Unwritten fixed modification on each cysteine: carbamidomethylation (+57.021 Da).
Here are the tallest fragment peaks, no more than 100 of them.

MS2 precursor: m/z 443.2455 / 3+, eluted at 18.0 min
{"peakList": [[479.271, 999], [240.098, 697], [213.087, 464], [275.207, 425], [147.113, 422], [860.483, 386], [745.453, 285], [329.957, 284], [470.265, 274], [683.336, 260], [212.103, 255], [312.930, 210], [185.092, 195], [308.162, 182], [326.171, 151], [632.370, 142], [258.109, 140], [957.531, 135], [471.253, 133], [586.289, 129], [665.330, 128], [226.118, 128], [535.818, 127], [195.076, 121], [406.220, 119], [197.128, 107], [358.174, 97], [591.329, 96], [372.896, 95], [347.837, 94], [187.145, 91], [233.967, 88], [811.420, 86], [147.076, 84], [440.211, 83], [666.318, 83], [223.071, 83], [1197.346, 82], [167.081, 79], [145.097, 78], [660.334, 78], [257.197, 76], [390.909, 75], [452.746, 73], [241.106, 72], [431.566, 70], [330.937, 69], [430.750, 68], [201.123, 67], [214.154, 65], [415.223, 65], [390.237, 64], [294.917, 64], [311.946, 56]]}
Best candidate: EQLPDLNKDKK
Reliability: 99%
Mods: none
Bond coverage: 8 of 10
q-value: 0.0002
Precursor neutral mass: 1326.715 Da
Order not shown by the fragments: E1-Q2, N7-K8
Identified fragments: 147.113 (y1), 185.092 (internal-PD-28), 213.087 (internal-PD), 240.098 (b2-18), 257.197 (y2-18), 258.109 (b2), 275.207 (y2), 326.171 (internal-LPD), 358.174 (internal-NKD), 390.237 (y3), 430.750 (y7^2), 440.211 (internal-PDLN), 470.265 (y8-18^2), 471.253 (internal-DLNK), 479.271 (y8^2), 535.818 (y9^2), 591.329 (y10-17^2), 632.370 (y5), 683.336 (internal-PDLNKD), 745.453 (y6), 860.483 (y7), 957.531 (y8)

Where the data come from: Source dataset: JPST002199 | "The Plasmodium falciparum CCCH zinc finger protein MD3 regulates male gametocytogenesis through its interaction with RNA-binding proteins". Experimental condition: organism: Plasmodium falciparum. Protease used: trypsin. The data were collected using HCD fragmentation.